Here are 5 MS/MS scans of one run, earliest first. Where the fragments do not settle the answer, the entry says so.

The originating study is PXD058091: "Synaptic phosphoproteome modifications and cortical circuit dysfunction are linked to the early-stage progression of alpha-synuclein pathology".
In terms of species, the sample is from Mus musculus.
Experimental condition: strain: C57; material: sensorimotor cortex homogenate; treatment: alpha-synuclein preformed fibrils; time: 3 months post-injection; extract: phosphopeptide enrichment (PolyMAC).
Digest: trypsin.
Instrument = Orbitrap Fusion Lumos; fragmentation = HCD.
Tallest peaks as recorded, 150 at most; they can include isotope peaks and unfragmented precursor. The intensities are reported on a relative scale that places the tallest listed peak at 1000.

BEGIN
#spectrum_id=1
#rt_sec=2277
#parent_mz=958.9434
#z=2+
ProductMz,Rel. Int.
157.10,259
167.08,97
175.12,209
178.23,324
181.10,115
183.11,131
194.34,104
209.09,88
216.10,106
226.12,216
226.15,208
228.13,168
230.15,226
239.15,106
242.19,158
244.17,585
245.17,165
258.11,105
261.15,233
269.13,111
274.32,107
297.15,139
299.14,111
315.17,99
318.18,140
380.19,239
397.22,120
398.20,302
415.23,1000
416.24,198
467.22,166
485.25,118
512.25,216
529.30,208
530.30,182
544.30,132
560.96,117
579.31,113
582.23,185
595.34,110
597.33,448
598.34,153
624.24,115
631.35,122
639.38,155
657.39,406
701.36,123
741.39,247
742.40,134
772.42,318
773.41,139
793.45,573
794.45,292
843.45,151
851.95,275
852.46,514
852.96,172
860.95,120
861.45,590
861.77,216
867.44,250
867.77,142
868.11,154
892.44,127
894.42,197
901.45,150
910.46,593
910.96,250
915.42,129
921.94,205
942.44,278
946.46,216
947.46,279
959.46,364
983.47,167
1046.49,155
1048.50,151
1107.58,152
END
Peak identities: y_2 = 261.15, y_3 = 318.18, y_4 = 415.23, y_5 = 582.23, b_2 = 157.10, b_3 = 228.13, b_4 = 315.17, b_6 = 544.30, b_7 = 657.39, b_8 = 772.42, y_4-18 = 397.22, y_6-98 = 597.33, y_8-98 = 793.45, b_4-18 = 297.15, b_5-18 = 398.20, b_7-18 = 639.38, internal-GAS = 216.10, internal-PGN = 269.13, y_4+i = 416.24, y_6-98+i = 598.34, y_8-98+i = 794.45
Candidates:
#1 VGASTKLDSS[+79.9663]PVLS[+79.9663]PGNK (confidence 55%)
#2 VGASTKLDS[+79.9663]SPVLS[+79.9663]PGNK (confidence 40%)
These differ only in where the modification sits.

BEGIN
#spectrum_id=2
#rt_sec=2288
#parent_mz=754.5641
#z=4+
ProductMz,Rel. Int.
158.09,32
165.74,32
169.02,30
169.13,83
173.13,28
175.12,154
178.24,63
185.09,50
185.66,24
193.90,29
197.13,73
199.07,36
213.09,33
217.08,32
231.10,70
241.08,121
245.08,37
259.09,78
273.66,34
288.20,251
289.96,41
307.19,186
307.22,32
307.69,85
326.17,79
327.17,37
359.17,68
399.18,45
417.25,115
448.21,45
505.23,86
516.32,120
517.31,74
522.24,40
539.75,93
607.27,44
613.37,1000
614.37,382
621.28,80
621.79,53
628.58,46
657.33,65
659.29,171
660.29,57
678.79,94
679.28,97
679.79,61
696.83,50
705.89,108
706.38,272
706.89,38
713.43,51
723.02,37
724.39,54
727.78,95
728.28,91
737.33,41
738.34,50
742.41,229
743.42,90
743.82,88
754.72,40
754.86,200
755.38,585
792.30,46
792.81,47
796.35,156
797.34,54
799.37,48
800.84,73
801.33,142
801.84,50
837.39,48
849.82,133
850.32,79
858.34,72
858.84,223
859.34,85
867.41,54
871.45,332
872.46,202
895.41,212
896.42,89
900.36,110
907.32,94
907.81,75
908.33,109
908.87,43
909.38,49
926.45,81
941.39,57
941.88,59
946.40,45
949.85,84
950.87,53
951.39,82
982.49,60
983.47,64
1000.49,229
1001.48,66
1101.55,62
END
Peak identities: y_1 = 175.12, y_2 = 288.20, y_3 = 417.25, y_4 = 516.32, y_5 = 613.37, y_5^2 = 307.19, y_6 = 742.41, y_7 = 871.45, y_8 = 1000.49, y_9 = 1101.55, b_3 = 359.17, b_4 = 522.24, b_5 = 659.29, b_6 = 796.35, b_7 = 895.41, b_7^2 = 448.21, b_8^2 = 505.23, b_11^2 = 727.78, b_12^2 = 792.30, b_13^2 = 849.82, b_14^2 = 907.32, y_1-17 = 158.09, y_6-18 = 724.39, y_8-18 = 982.49, y_8-17 = 983.47, b_9-98^2 = 539.75, b_10-98^2 = 621.28, b_11-98^2 = 678.79, b_14-98^2 = 858.34, b_15-98^2 = 908.87, internal-PV-28 = 169.13, internal-PV = 197.13, internal-DT-18 = 199.07, internal-TE-18 = 213.09, internal-DT = 217.08, internal-TE = 231.10, internal-EE-18 = 241.08, internal-DE = 245.08, internal-EE = 259.09, internal-EPV = 326.17, y_5^2+i = 307.69, internal-EPV+i = 327.17, y_5+i = 614.37, b_10-98^2+i = 621.79, b_5+i = 660.29, b_11^2+i = 728.28, y_6+i = 743.42, b_13^2+i = 850.32, b_7+i = 896.42
Candidates:
#1 SDRYHHVNS[+79.9663]YDEDDTTEEEPVEIR (confidence 99%)
Calculated monoisotopic mass: 3014.2203 Da
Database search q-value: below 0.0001

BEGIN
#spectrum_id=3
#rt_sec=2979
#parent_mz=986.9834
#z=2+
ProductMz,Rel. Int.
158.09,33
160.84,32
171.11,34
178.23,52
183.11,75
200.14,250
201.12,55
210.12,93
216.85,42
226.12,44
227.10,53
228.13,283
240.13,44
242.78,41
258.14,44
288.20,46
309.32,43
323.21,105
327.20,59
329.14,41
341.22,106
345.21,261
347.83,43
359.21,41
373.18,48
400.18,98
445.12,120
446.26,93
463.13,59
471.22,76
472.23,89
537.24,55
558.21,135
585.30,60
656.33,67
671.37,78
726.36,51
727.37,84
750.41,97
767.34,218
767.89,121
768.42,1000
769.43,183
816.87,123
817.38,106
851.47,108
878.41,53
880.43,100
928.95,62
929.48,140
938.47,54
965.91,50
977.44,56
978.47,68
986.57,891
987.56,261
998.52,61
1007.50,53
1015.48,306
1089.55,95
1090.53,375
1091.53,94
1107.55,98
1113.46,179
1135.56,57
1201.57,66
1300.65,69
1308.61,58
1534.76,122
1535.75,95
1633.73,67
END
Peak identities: y_3 = 345.21, y_4 = 446.26, y_6 = 671.37, y_7 = 768.42, y_15^2 = 816.87, b_2 = 228.13, b_3 = 341.22, y_3-18 = 327.20, y_7-18 = 750.41, y_8-98 = 851.47, y_9-98 = 998.52, y_15-98 = 1534.76, y_15-98^2 = 767.89, b_2-18 = 210.12, b_3-18 = 323.21, b_10-17 = 1007.50, b_11-98 = 1107.55, a_2 = 200.14, parent-17^2 = 978.47, internal-PQ = 226.12, internal-PSGAS = 400.18, internal-PSGASH = 537.24, y_7+i = 769.43, y_15^2+i = 817.38
Candidates:
#1 QVLPSGASHFT[+79.9663]PPQTPTK (confidence 90%)
Calculated monoisotopic mass: 1971.9455 Da

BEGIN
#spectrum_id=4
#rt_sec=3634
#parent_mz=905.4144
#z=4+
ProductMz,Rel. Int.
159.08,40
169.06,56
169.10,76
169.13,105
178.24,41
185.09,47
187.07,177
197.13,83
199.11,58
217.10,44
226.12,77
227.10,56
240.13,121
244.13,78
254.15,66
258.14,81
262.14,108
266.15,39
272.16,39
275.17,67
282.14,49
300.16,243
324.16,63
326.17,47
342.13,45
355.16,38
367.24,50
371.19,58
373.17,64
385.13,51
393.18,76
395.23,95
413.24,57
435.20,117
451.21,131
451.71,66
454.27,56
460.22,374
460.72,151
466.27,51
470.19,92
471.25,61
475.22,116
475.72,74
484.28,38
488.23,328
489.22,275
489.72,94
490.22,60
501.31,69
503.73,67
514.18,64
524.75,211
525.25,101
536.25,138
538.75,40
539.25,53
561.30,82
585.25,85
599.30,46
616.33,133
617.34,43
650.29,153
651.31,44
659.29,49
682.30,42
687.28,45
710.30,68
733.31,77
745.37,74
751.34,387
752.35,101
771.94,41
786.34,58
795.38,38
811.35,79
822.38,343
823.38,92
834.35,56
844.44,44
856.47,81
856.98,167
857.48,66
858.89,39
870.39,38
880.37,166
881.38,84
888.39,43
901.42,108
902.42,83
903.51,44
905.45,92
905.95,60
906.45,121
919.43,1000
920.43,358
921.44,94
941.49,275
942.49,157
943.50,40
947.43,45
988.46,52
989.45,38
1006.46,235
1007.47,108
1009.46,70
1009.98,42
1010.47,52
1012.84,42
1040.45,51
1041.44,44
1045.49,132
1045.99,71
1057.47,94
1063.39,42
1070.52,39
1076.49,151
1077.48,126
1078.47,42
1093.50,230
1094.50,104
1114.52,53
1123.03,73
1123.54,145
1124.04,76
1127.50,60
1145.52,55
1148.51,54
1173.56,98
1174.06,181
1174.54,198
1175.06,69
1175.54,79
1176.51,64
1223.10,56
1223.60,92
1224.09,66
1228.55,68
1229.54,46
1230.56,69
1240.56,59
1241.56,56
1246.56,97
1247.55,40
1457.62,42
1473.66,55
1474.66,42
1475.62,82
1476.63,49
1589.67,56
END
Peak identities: y_2 = 262.14, y_4 = 488.23, y_5 = 616.33, y_6 = 745.37, y_7 = 844.44, y_8 = 941.49, y_8^2 = 471.25, y_9 = 1070.52, y_10 = 1230.56, y_12 = 1473.66, y_14^2 = 858.89, y_17^2 = 1009.46, y_20^2 = 1123.03, y_21^2 = 1173.56, y_22^2 = 1223.10, b_3 = 373.17, b_5 = 585.25, b_6 = 682.30, b_7 = 811.35, y_2-18 = 244.13, y_5-17 = 599.30, y_5-17^2 = 300.16, y_20-17^2 = 1114.52, b_3-18 = 355.16, b_4-18 = 470.19, b_8-98 = 880.37, b_9-98^2 = 489.22, b_10-98 = 1076.49, b_10-98^2 = 538.75, internal-VTG-18 = 240.13, internal-VTG = 258.14, internal-PPE = 324.16, internal-EPV = 326.17, internal-PED = 342.13, internal-PVEK = 454.27, b_9-98^2+i = 489.72, b_10-98^2+i = 539.25, y_5+i = 617.34, y_8+i = 942.49, y_8+2i = 943.50, y_20^2+i = 1123.54, y_20^2+2i = 1124.04, y_21^2+i = 1174.06, y_22^2+i = 1223.60, y_22^2+2i = 1224.09, y_12+i = 1474.66
Candidates:
#1 [+42.0106]-SDKDPPES[+79.9663]PVVTGVASTLKDENC[+57.0215]EPVEKPEDK (confidence 98%)
Calculated monoisotopic mass: 3617.6332 Da
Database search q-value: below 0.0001

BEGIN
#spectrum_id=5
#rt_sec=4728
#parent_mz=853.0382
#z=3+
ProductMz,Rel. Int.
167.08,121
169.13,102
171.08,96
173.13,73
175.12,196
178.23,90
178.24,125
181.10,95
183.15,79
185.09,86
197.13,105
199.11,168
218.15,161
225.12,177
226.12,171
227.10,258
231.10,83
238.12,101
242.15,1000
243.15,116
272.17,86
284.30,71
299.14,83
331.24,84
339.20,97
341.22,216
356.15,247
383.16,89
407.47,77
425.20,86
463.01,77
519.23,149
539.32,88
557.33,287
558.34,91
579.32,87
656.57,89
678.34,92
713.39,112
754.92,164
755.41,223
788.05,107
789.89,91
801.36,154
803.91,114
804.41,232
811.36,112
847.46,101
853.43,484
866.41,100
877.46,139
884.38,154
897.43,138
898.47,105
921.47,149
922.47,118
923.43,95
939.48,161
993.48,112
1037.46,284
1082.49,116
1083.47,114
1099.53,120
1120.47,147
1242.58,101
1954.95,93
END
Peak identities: y_2 = 218.15, y_3 = 331.24, y_5 = 557.33, y_7 = 811.36, y_9 = 1037.46, y_9^2 = 519.23, b_2 = 242.15, b_3 = 341.22, b_5 = 539.32, y_9-98 = 939.48, b_2-17 = 225.12, internal-PEE = 356.15, internal-PTPE = 425.20, b_2+i = 243.15, y_5+i = 558.34
Candidates:
#1 LQVPTPEEMSNLT[+79.9663]PESS[+79.9663]PELAK (confidence 35%)
#2 LQVPTPEEMS[+79.9663]NLTPESS[+79.9663]PELAK (confidence 20%)
#3 LQVPTPEEMSNLT[+79.9663]PES[+79.9663]SPELAK (confidence 15%)
#4 LQVPT[+79.9663]PEEMSNLTPESS[+79.9663]PELAK (confidence 10%)
These differ only in where the modification sits.